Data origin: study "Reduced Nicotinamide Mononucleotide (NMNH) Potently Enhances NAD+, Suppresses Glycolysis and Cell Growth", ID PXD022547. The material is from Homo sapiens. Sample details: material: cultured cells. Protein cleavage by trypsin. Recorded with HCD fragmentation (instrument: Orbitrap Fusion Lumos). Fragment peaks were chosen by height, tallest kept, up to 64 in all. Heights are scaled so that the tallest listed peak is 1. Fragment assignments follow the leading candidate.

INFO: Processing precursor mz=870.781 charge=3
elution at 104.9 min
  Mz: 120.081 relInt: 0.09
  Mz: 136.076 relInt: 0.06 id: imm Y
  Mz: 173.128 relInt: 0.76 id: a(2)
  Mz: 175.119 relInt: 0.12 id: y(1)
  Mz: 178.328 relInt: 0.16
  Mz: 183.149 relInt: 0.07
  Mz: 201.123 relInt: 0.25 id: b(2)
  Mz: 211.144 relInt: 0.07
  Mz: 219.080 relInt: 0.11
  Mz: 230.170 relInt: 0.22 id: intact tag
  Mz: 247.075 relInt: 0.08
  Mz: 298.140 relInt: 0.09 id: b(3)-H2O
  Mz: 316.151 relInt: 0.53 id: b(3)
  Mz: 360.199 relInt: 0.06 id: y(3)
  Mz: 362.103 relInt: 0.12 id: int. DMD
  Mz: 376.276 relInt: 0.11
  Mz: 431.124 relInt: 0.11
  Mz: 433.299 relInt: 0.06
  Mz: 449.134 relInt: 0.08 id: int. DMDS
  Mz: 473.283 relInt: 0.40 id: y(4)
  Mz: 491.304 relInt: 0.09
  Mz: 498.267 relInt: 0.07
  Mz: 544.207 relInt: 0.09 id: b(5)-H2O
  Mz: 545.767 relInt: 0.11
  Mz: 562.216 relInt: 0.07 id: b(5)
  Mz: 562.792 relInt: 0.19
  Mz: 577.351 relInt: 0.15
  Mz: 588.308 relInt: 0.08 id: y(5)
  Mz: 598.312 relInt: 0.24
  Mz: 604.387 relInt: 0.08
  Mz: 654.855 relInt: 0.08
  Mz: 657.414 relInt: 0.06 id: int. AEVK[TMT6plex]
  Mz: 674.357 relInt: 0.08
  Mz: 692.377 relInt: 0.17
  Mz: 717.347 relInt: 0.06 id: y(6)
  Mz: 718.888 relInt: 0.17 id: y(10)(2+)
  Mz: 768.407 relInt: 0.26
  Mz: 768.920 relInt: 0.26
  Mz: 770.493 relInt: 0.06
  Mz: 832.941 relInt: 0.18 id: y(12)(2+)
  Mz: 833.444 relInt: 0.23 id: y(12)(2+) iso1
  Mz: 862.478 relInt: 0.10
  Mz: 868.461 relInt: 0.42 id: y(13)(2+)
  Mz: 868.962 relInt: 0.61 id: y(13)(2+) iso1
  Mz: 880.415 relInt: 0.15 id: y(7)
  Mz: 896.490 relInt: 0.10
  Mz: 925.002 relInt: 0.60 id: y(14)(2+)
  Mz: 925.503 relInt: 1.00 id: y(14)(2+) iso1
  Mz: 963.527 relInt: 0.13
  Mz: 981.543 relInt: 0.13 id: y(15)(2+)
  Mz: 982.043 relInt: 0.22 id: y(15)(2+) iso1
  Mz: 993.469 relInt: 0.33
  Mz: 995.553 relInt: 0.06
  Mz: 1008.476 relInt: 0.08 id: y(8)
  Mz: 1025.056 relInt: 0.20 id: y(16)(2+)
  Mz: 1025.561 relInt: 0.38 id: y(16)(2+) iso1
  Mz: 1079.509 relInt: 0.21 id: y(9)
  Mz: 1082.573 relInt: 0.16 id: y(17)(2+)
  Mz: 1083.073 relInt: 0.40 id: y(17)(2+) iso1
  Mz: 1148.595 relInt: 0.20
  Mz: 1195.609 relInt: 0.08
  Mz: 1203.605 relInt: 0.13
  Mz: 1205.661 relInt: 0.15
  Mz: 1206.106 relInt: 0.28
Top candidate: SLDMDSIIAEVK[TMT6plex]AQYEDIANR
Confidence: 99%
Modified residues: a TMT 6/10/11-plex tag on K12; Formula: C109[13C]4H185N28[15N]O39S; Calculated monoisotopic mass: 2609.3210 Da; Intensity explained: 66%; Backbone bonds with an ion: 17 of 20; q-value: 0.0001; From protein: Keratin, type II cytoskeletal 8 (KRT8, P05787); Taxon: Homo sapiens; Stretches of unproven order: S1-L2, E10-V11, A19-N20